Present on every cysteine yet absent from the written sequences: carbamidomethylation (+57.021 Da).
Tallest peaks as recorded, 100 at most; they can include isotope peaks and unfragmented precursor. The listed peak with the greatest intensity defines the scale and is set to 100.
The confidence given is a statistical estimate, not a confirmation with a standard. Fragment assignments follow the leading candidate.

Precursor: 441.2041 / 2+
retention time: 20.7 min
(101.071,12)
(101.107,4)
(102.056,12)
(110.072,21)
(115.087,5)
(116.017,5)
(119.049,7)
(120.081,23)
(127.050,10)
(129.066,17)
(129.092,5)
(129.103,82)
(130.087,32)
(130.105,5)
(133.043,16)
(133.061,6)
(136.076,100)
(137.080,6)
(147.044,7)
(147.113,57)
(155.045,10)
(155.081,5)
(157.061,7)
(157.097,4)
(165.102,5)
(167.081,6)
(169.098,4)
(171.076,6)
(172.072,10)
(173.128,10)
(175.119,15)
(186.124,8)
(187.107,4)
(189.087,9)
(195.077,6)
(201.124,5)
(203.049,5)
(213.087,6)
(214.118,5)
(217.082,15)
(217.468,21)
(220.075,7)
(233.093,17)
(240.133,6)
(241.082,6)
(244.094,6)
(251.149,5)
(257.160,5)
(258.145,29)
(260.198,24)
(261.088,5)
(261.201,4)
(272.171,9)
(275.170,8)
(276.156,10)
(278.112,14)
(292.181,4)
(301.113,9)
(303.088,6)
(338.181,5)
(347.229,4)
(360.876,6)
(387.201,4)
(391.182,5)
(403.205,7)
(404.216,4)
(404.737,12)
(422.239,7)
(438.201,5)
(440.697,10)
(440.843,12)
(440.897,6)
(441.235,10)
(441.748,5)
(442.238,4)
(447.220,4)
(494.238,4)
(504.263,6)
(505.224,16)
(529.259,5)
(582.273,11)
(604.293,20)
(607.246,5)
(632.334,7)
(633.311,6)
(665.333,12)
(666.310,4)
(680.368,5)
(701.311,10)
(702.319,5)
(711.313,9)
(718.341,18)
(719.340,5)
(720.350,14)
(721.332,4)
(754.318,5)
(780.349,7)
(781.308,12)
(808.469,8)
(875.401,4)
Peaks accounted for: 101.107 Imm-K, 129.103 y1-H2O, 130.087 y1-NH3, 130.105 y1-H2O isotope, 133.043 Imm-C(cam), 147.113 y1, 189.087 a2, 217.082 b2, 260.198 y2, 261.201 y2 isotope, 347.229 y3, 665.333 y6
Proposed sequence: TDSACSLK (firm, 99%)
PTMs: only the fixed ones | Chemical formula: C34H60N10O15S | Monoisotopic mass: 880.3960 Da | Error: -2.7 ppm | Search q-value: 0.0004 | Measured neutral mass: 880.394 Da
Apparently also in the isolation window: GNECFQK (2+, m/z 441.69): 172.072 b2, 275.170 y2, 301.113 b3, 422.239 y3, 582.273 y4, 711.313 y5

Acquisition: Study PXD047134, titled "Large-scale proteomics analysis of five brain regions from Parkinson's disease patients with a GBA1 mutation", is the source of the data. The sample was obtained from Homo sapiens. Recorded for this sample: material: brain tissue; clinical group: idiopathic Parkinson's disease. Proteins were proteolysed with trypsin. Setup: Q Exactive HF, HCD.